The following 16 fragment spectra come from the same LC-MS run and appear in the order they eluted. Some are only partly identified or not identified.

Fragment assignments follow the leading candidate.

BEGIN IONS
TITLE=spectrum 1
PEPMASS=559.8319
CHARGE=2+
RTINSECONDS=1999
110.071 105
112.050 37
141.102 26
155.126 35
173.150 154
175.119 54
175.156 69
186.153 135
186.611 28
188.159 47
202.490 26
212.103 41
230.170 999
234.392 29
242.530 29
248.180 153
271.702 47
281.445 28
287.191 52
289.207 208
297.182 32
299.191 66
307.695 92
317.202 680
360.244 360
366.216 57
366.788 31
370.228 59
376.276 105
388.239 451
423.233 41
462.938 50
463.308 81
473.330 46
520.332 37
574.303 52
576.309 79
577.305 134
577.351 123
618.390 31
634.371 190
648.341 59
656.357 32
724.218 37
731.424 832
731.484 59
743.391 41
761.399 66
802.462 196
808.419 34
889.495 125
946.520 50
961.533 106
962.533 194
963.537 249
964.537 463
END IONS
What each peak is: {"376.276": "y1 +K[+229.1629]", "463.308": "y2 +S", "520.332": "y3 +G", "577.351": "y4 +G", "634.371": "y5 +G", "731.424": "y6 +P", "366.216": "y6(2+)", "802.462": "y7 +A", "317.202": "b1 +[+229.1629]-S", "388.239": "b2 +A", "656.357": "b6", "743.391": "b7 +S", "370.228": "b2-H2O", "289.207": "a1", "360.244": "a2", "212.103": "int PGG", "230.170": "whole tag"}
Interpretation: [+229.1629]-SAPGGGSK[+229.1629]
Estimated confidence: 99%
Close rivals: none in contention
Calculated monoisotopic mass: 1117.6497 Da | Share of listed intensity explained: 59%

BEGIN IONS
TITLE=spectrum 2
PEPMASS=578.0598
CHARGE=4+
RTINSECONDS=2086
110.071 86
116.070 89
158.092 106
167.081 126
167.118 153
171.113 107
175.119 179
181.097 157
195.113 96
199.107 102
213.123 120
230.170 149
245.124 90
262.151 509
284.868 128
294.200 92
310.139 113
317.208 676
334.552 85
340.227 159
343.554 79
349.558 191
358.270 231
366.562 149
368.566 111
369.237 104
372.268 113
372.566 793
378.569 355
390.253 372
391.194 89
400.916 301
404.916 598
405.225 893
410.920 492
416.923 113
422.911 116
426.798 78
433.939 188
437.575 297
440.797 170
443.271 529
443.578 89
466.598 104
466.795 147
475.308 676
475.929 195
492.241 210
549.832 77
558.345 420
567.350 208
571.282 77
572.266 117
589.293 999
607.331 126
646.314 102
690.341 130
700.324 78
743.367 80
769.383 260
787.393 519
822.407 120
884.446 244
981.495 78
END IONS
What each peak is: {"175.119": "y1 +R", "262.151": "y2 +S", "391.194": "y3 +E", "492.241": "y4 +T", "589.293": "y5 +P", "690.341": "y6 +T", "787.393": "y7 +P", "884.446": "y8 +P", "981.495": "y9 +P", "372.268": "b2(2+) +[+229.1629]-RK[+229.1629]", "440.797": "b3(2+) +H", "294.200": "b3(3+)", "443.578": "b7(3+)", "475.929": "b8(3+) +P", "158.092": "y1-NH3", "245.124": "y2-NH3", "571.282": "y5-H2O", "572.266": "y5-NH3", "769.383": "y7-H2O", "475.308": "b4-H3PO4(2+)", "567.350": "b6-H3PO4(2+)", "607.331": "b6-H2O(2+)", "110.071": "Imm-H", "230.170": "whole tag"}
Interpretation: [+229.1629]-RK[+229.1629]HS[+79.9663]PSPPPPTPTESR
Estimated confidence: 98%
Close rivals: none in contention
Calculated monoisotopic mass: 2308.2095 Da | Share of listed intensity explained: 37%

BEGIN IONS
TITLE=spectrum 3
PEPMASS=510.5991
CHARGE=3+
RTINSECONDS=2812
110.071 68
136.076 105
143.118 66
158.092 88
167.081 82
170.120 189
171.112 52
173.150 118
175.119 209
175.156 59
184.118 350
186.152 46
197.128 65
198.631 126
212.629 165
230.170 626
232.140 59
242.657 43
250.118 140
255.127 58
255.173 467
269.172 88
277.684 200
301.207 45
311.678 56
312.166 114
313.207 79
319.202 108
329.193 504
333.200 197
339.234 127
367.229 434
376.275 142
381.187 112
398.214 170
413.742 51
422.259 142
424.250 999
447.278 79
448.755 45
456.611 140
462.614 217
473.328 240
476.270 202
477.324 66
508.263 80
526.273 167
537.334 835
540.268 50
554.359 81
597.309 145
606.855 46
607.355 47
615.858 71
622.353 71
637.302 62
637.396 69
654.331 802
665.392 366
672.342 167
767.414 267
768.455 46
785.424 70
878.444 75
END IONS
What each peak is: {"175.119": "y1 +R", "232.140": "y2 +G", "329.193": "y3 +P", "367.229": "b1 +[+229.1629]-H", "184.118": "b1(2+)", "424.250": "b2 +G", "212.629": "b2(2+)", "537.334": "b3 +L", "269.172": "b3(2+)", "665.392": "b4 +Q", "333.200": "b4(2+)", "158.092": "y1-NH3", "312.166": "y3-NH3", "398.214": "y4-H3PO4", "526.273": "y5-H3PO4", "597.309": "y6-H3PO4", "654.331": "y7-H3PO4", "767.414": "y8-H3PO4", "339.234": "a1", "637.396": "a4", "143.118": "int GL-CO", "171.112": "int GL", "110.071": "Imm-H", "230.170": "whole tag"}
Interpretation: [+229.1629]-HGLQLGAQS[+79.9663]PGR
Estimated confidence: 99%
Close rivals: none in contention
Calculated monoisotopic mass: 1528.7714 Da | Share of listed intensity explained: 62%

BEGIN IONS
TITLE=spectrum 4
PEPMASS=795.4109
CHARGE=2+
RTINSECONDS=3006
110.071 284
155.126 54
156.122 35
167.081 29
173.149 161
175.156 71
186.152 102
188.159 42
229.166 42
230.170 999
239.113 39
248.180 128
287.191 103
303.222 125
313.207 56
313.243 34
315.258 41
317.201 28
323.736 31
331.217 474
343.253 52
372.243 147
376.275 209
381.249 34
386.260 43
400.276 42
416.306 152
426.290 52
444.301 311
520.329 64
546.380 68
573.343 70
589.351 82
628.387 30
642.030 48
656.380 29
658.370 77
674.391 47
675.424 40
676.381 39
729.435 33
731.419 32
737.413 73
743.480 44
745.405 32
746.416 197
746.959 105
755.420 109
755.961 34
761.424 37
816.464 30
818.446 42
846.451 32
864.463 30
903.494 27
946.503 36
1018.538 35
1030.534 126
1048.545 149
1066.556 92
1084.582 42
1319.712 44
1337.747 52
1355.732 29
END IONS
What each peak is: {"376.275": "y1 +K[+229.1629]", "520.329": "y3 +GS", "331.217": "b1 +[+229.1629]-T", "444.301": "b2 +L", "628.387": "b4 +PS", "729.435": "b5 +T", "816.464": "b6 +S", "903.494": "b7 +S", "589.351": "y4-H3PO4", "676.381": "y5-H3PO4", "864.463": "y7-H3PO4", "1048.545": "y9-H3PO4", "426.290": "b2-H2O", "303.222": "a1", "416.306": "a2", "746.416": "p-H3PO4(2+)", "230.170": "whole tag"}
Interpretation: [+229.1629]-TLPSTSSS[+79.9663]GSK[+229.1629]
Estimated confidence: 95%
Close rivals: none in contention
Calculated monoisotopic mass: 1588.8115 Da | Share of listed intensity explained: 50%

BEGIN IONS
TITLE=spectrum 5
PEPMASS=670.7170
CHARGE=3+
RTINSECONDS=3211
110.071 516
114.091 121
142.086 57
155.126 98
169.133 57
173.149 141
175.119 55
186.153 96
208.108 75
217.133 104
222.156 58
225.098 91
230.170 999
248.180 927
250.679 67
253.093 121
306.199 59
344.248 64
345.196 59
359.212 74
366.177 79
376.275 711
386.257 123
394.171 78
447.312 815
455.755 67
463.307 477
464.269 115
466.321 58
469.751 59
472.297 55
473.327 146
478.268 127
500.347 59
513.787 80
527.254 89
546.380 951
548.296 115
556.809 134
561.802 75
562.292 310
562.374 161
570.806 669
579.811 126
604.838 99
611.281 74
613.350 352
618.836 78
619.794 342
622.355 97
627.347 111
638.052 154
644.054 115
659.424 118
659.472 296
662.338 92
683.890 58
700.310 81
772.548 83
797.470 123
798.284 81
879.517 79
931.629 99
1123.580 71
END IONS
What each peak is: {"376.275": "y1 +K[+229.1629]", "447.312": "y2 +A", "546.380": "y3 +V", "772.548": "y5 +LI", "527.254": "b7(2+)", "619.794": "b9(2+) +AN", "306.199": "b3-H3PO4(2+)", "478.268": "b7-H3PO4(2+)", "513.787": "b8-H3PO4(2+)", "570.806": "b9-H3PO4(2+)", "611.281": "b9-NH3(2+)", "627.347": "b10-H3PO4(2+)", "683.890": "b11-H3PO4(2+)", "638.052": "p-H3PO4(3+)", "230.170": "whole tag"}
Interpretation: [+229.1629]-RRS[+79.9663]GASEANLIVAK[+229.1629]
Estimated confidence: 95%
Close rivals: none in contention
Calculated monoisotopic mass: 2009.1189 Da | Share of listed intensity explained: 44%

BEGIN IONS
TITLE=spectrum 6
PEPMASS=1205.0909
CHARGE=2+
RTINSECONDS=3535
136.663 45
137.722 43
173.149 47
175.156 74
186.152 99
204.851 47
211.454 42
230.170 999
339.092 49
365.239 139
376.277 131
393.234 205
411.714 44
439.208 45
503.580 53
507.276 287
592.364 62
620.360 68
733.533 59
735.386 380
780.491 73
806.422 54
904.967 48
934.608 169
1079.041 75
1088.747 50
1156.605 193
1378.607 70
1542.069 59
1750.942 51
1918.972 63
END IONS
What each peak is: {"376.277": "y1 +K[+229.1629]", "733.533": "y2 +K[+229.1629]", "934.608": "y4 +SN", "393.234": "b1 +[+229.1629]-Y", "507.276": "b2 +N", "620.360": "b3 +L", "735.386": "b4 +D", "806.422": "b5 +A", "1918.972": "y13-H3PO4", "365.239": "a1", "592.364": "a3", "230.170": "whole tag"}
Interpretation: [+229.1629]-YNLDAS[+79.9663]EEEDSNK[+229.1629]K[+229.1629]
Estimated confidence: 98%
Close rivals: none in contention
Calculated monoisotopic mass: 2408.1717 Da | Share of listed intensity explained: 68%

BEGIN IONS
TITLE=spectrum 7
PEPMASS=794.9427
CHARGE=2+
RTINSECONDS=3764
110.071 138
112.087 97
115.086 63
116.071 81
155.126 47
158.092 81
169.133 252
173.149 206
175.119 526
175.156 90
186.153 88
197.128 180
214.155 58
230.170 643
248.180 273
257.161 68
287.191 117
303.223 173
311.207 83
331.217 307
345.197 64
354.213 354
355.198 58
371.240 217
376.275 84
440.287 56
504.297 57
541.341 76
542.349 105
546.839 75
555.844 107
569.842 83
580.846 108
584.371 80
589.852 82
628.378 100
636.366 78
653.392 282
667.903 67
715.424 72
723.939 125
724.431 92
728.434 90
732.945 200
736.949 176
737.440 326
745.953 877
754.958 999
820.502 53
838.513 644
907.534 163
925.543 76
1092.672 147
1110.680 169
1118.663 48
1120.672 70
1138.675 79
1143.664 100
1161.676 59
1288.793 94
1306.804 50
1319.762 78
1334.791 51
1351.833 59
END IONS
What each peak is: {"175.119": "y1 +R", "371.240": "y3 +PV", "541.341": "y5 +GI", "628.378": "y6 +S", "838.513": "y8 +PL", "331.217": "b1 +[+229.1629]-T", "584.371": "b3 +PR", "158.092": "y1-NH3", "257.161": "y2-NH3", "354.213": "y3-NH3", "724.431": "y7-NH3", "820.502": "y8-H2O", "907.534": "y9-H3PO4", "580.846": "y11-H3PO4(2+)", "653.392": "b4-H3PO4", "504.297": "b8-H3PO4(2+)", "1120.672": "b9-H3PO4", "303.223": "a1", "745.953": "p-H3PO4(2+)", "169.133": "int PV-CO", "197.128": "int PV", "355.198": "int PLSG", "112.087": "Imm-R-NH3", "230.170": "whole tag"}
Interpretation: [+229.1629]-TPRS[+79.9663]PLSGIPVR
Estimated confidence: 99%
Close rivals: none in contention
Calculated monoisotopic mass: 1587.8701 Da | Share of listed intensity explained: 52%

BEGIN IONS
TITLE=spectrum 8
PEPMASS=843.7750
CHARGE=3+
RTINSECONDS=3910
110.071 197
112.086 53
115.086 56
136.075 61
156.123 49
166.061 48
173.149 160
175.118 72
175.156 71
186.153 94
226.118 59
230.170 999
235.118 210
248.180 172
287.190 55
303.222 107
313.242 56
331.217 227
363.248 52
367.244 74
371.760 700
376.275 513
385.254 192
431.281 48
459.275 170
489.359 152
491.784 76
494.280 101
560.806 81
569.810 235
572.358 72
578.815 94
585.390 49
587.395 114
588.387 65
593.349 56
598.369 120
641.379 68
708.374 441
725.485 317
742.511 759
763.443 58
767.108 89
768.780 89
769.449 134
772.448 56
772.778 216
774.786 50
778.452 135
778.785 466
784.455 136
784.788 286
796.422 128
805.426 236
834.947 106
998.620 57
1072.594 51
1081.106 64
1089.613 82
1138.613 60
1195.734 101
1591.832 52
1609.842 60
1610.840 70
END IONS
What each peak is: {"376.275": "y1 +K[+229.1629]", "742.511": "y4 +PLR", "371.760": "y4(2+)", "1195.734": "y8", "598.369": "y8(2+)", "331.217": "b1 +[+229.1629]-T", "459.275": "b2 +Q", "572.358": "b3 +L", "725.485": "y4-NH3", "363.248": "y4-NH3(2+)", "641.379": "b4-H3PO4", "491.784": "b7-H3PO4(2+)", "303.222": "a1", "431.281": "a2", "367.244": "int PLR", "112.086": "Imm-R-NH3", "230.170": "whole tag"}
Interpretation: [+229.1629]-TQLS[+79.9663]QGRSS[+79.9663]PQLDPLRK[+229.1629]
Estimated confidence: 65%
Close rivals: [+229.1629]-TQLS[+79.9663]QGRS[+79.9663]SPQLDPLRK[+229.1629] (prob. 25%); [+229.1629]-TQLSQGRS[+79.9663]S[+79.9663]PQLDPLRK[+229.1629] (prob. 5%)

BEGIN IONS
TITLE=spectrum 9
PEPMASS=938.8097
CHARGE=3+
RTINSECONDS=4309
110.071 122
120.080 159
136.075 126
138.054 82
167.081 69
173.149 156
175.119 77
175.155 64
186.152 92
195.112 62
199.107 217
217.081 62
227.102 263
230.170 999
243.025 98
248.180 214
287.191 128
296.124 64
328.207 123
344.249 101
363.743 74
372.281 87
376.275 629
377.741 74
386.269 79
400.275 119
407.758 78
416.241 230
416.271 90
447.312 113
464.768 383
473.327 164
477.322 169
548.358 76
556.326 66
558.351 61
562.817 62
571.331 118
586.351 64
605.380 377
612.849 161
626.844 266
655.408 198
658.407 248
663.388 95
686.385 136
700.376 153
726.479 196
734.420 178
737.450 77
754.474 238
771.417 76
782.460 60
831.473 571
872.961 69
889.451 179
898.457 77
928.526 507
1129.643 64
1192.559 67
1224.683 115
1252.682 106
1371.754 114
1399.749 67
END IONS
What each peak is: {"376.275": "y1 +K[+229.1629]", "477.322": "y2 +T", "548.358": "y3 +A", "605.380": "y4 +G", "734.420": "y5 +E", "831.473": "y6 +P", "416.241": "y6(2+)", "928.526": "y7 +P", "464.768": "y7(2+)", "386.269": "b1 +[+229.1629]-R", "655.408": "b4-H3PO4", "328.207": "b4-H3PO4(2+)", "754.474": "b5-H3PO4", "377.741": "b5-H3PO4(2+)", "562.817": "b9-H3PO4(2+)", "1252.682": "b10-H3PO4", "626.844": "b10-H3PO4(2+)", "1399.749": "b11-H3PO4", "700.376": "b11-H3PO4(2+)", "195.112": "int PP", "199.107": "int PE-CO", "217.081": "int SE", "227.102": "int PE", "120.080": "Imm-F", "136.075": "Imm-Y", "230.170": "whole tag"}
Interpretation: [+229.1629]-RTVS[+79.9663]VPSEGQFPEYPPEGATK[+229.1629]
Estimated confidence: 85%
Close rivals: [+229.1629]-RT[+79.9663]VSVPSEGQFPEYPPEGATK[+229.1629] (prob. 15%)
Calculated monoisotopic mass: 2813.4043 Da | Share of listed intensity explained: 61%

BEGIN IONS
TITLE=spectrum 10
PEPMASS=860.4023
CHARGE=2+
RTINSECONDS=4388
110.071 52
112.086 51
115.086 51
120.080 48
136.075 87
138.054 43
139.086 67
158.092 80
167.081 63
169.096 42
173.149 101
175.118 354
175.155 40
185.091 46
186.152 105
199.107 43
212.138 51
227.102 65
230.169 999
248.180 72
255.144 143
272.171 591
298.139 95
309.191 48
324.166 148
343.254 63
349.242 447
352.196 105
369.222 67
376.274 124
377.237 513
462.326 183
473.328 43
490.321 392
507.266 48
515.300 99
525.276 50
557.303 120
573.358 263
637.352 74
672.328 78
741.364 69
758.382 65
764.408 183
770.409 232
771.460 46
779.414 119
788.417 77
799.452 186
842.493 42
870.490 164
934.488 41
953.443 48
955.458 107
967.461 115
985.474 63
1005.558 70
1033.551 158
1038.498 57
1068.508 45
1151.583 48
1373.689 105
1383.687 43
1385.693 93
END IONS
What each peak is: {"175.118": "y1 +R", "272.171": "y2 +P", "377.237": "b1 +[+229.1629]-F", "490.321": "b2 +L", "637.352": "b3 +M[+15.9949]", "934.488": "b6 +PEA", "158.092": "y1-NH3", "255.144": "y2-NH3", "525.276": "y5-H3PO4", "985.474": "y9-H3PO4", "573.358": "b3-CH4SO", "799.452": "b5-CH4SO", "870.490": "b6-CH4SO", "1033.551": "b7-CH4SO", "349.242": "a1", "462.326": "a2", "298.139": "int PEA", "112.086": "Imm-R-NH3", "120.080": "Imm-F", "136.075": "Imm-Y", "230.169": "whole tag"}
Interpretation: [+229.1629]-FLM[+15.9949]PEAYPSS[+79.9663]PR
Estimated confidence: 90%
Close rivals: [+229.1629]-FLM[+15.9949]PEAYPS[+79.9663]SPR (prob. 10%)
Calculated monoisotopic mass: 1718.7942 Da | Share of listed intensity explained: 60%

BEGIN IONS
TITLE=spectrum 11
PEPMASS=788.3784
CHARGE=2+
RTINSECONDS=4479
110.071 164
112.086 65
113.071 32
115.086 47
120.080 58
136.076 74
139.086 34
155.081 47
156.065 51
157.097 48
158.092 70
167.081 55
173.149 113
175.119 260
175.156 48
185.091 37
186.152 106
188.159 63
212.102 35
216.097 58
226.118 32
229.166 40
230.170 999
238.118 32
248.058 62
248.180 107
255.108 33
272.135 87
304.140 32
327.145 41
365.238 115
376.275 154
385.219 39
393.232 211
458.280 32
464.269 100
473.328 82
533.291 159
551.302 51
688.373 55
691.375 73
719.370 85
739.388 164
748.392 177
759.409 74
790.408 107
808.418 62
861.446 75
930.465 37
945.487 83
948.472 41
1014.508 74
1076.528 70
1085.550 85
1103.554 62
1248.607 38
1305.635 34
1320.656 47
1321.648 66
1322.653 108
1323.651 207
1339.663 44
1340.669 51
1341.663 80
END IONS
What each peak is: {"175.119": "y1 +R", "688.373": "y6", "759.409": "y7 +A", "945.487": "y8 +W", "393.232": "b1 +[+229.1629]-Y", "464.269": "b2 +A", "158.092": "y1-NH3", "272.135": "y2-NH3", "385.219": "y3-NH3", "1014.508": "y9-H3PO4", "1085.550": "y10-H3PO4", "533.291": "b3-H3PO4", "719.370": "b4-H3PO4", "790.408": "b5-H3PO4", "861.446": "b6-H3PO4", "948.472": "b7-H3PO4", "1076.528": "b8-H3PO4", "365.238": "a1", "739.388": "p-H3PO4(2+)", "112.086": "Imm-R-NH3", "136.076": "Imm-Y", "230.170": "whole tag"}
Interpretation: [+229.1629]-YAS[+79.9663]WAASQINR
Estimated confidence: 99%
Close rivals: none in contention
Calculated monoisotopic mass: 1574.7445 Da | Share of listed intensity explained: 53%

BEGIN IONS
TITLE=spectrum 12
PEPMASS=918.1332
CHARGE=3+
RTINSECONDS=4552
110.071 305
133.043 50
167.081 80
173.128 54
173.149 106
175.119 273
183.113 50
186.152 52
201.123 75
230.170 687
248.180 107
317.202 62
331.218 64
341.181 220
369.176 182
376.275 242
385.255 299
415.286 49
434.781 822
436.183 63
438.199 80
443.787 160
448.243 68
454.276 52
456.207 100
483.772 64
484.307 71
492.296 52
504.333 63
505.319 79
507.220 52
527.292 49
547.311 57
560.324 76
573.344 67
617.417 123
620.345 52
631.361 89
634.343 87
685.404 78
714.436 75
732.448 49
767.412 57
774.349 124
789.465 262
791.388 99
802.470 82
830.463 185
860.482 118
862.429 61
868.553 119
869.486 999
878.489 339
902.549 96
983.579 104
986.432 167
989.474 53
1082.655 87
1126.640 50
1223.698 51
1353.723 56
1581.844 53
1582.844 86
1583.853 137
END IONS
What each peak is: {"376.275": "y1 +K[+229.1629]", "504.333": "y2 +Q", "617.417": "y3 +L", "732.448": "y4 +D", "789.465": "y5 +G", "902.549": "y6 +I", "1126.640": "y8 +SH", "1223.698": "y9 +P", "317.202": "b1 +[+229.1629]-S", "714.436": "y4-H2O", "860.482": "y14-NH3(2+)", "989.474": "b9-H3PO4", "110.071": "Imm-H", "230.170": "whole tag"}
Interpretation: [+229.1629]-SGTTS[+79.9663]ESGALSLEPSHIGDLQK[+229.1629]
Estimated confidence: 30%
Close rivals: [+229.1629]-SGTT[+79.9663]SESGALSLEPSHIGDLQK[+229.1629] (prob. 30%); [+229.1629]-SGT[+79.9663]TSESGALSLEPSHIGDLQK[+229.1629] (prob. 20%); [+229.1629]-SGTTSES[+79.9663]GALSLEPSHIGDLQK[+229.1629] (prob. 10%)

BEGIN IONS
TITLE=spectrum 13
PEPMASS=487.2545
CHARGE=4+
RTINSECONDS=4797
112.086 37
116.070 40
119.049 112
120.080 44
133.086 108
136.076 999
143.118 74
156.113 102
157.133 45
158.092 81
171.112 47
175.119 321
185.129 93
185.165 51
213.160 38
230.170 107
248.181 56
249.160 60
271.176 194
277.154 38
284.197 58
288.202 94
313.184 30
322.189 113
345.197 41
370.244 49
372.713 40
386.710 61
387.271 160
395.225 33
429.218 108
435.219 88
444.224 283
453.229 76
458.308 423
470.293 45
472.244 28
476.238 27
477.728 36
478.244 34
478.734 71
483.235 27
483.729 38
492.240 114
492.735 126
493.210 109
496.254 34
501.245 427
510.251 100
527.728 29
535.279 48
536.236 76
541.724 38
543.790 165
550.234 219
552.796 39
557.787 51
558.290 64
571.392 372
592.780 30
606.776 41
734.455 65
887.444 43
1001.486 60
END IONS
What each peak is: {"175.119": "y1 +R", "288.202": "y2 +L", "387.271": "y3 +V", "458.308": "y4 +A", "571.392": "y5 +L", "734.455": "y6 +Y", "493.210": "b6(2+)", "550.234": "b7(2+) +N", "606.776": "b8(2+) +L", "158.092": "y1-NH3", "271.176": "y2-NH3", "370.244": "y3-NH3", "470.293": "b2-NH3", "322.189": "b4-H3PO4(2+)", "386.710": "b5-H3PO4(2+)", "887.444": "b6-H3PO4", "444.224": "b6-H3PO4(2+)", "1001.486": "b7-H3PO4", "501.245": "b7-H3PO4(2+)", "541.724": "b7-NH3(2+)", "557.787": "b8-H3PO4(2+)", "143.118": "int AV-CO", "157.133": "int LA-CO", "171.112": "int AV", "185.129": "int LA", "185.165": "int VL-CO", "213.160": "int VL", "249.160": "int LY-CO", "277.154": "int LY", "284.197": "int LAV", "112.086": "Imm-R-NH3", "136.076": "Imm-Y", "230.170": "whole tag", "558.290": "b8-H3PO4(2+) M+1"}
Interpretation: [+229.1629]-RTSS[+79.9663]EDNLYLAVLR
Estimated confidence: 50%
Close rivals: [+229.1629]-RTS[+79.9663]SEDNLYLAVLR (prob. 35%); [+229.1629]-RT[+79.9663]SSEDNLYLAVLR (prob. 10%)

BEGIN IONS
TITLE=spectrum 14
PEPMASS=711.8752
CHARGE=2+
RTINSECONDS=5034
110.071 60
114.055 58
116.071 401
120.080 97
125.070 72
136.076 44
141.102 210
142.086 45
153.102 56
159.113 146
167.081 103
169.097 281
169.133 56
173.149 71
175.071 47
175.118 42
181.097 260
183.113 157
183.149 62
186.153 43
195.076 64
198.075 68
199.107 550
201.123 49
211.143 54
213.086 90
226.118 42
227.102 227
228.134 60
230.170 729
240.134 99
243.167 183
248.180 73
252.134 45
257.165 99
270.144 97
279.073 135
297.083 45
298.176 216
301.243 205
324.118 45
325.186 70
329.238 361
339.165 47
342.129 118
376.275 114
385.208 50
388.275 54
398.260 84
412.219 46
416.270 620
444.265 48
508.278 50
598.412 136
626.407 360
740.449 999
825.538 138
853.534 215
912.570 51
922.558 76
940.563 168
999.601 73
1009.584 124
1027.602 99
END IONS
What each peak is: {"116.071": "y1 +P", "297.083": "y2 +T[+79.9663]", "329.238": "b1 +[+229.1629]-V", "416.270": "b2 +S", "626.407": "b4 +PL", "740.449": "b5 +N", "853.534": "b6 +L", "940.563": "b7 +S", "1027.602": "b8 +S", "199.107": "y2-H3PO4", "279.073": "y2-H2O", "298.176": "y3-H3PO4", "385.208": "y4-H3PO4", "398.260": "b2-H2O", "922.558": "b7-H2O", "1009.584": "b8-H2O", "301.243": "a1", "388.275": "a2", "598.412": "a4", "825.538": "a6", "912.570": "a7", "999.601": "a8", "175.071": "int SS", "183.113": "int LS-H2O", "183.149": "int PL-CO", "201.123": "int LS", "211.143": "int PL", "228.134": "int LN", "325.186": "int PLN", "412.219": "int SPLN", "230.170": "whole tag"}
Interpretation: [+229.1629]-VSPLNLSSVT[+79.9663]P
Estimated confidence: 99%
Close rivals: none in contention
Calculated monoisotopic mass: 1421.7370 Da | Share of listed intensity explained: 67%

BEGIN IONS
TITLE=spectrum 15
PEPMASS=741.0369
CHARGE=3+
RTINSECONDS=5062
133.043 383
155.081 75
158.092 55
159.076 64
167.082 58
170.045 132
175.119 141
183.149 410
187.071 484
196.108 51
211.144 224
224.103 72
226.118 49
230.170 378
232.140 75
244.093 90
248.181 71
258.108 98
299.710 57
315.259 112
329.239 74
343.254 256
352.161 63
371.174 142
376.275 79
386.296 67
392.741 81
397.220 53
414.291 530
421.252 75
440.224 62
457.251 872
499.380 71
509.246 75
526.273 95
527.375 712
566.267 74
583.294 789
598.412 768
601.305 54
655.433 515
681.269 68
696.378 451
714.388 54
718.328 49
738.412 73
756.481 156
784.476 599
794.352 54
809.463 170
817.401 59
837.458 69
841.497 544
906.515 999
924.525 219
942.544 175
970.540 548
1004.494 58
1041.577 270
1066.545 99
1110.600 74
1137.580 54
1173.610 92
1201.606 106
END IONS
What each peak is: {"175.119": "y1 +R", "343.254": "b1 +[+229.1629]-L", "414.291": "b2 +A", "598.412": "b4 +AL", "655.433": "b5 +G", "841.497": "b7 +AD", "158.092": "y1-NH3", "315.259": "a1", "386.296": "a2", "244.093": "int GAD", "258.108": "int AEG", "230.170": "whole tag"}
Interpretation: [+229.1629]-LAALGADPAARDS[+79.9663]DAEGRR
Estimated confidence: 85%
Close rivals: none in contention
Calculated monoisotopic mass: 2220.0851 Da | Share of listed intensity explained: 26%

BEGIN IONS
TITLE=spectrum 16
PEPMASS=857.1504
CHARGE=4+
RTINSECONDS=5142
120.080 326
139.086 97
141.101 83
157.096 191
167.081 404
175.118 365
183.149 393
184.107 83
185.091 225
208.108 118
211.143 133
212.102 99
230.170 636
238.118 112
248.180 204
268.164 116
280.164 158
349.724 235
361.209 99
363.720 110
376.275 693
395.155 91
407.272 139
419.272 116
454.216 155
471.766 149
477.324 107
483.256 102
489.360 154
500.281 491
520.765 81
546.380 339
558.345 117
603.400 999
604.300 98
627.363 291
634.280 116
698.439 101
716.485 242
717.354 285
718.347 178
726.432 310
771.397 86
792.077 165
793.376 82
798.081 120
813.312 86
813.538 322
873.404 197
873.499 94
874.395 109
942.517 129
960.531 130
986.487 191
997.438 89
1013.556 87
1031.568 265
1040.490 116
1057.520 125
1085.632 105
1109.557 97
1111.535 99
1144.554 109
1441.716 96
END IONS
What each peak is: {"376.275": "y1 +K[+229.1629]", "489.360": "y2 +I", "546.380": "y3 +G", "603.400": "y4 +G", "716.485": "y5 +L", "813.538": "y6 +P", "407.272": "y6(2+)", "361.209": "b1 +[+229.1629]-M", "717.354": "b4 +QNN", "873.404": "b6-H3PO4", "268.164": "int PLG", "120.080": "Imm-F", "230.170": "whole tag"}
Interpretation: [+229.1629]-MQNNSS[+79.9663]PSIS[+79.9663]PNTSFTSDGSPSPLGGIK[+229.1629]
Estimated confidence: 15%
Close rivals: [+229.1629]-MQNNSS[+79.9663]PSISPNTSFTSDGS[+79.9663]PSPLGGIK[+229.1629] (prob. 10%); [+229.1629]-MQNNSS[+79.9663]PS[+79.9663]ISPNTSFTSDGSPSPLGGIK[+229.1629] (prob. 5%); [+229.1629]-MQNNSSPS[+79.9663]IS[+79.9663]PNTSFTSDGSPSPLGGIK[+229.1629] (prob. 5%)

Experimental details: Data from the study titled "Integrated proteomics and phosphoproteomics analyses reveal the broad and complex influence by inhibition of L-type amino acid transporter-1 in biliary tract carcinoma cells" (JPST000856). This sample is of Homo sapiens origin. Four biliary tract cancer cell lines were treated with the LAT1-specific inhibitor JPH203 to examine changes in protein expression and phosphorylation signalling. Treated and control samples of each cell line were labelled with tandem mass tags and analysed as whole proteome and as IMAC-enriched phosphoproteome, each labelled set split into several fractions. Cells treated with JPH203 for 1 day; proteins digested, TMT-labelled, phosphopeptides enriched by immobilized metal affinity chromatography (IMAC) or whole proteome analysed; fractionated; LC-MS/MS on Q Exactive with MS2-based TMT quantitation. The digestion used trypsin. Analysis was carried out on Q Exactive.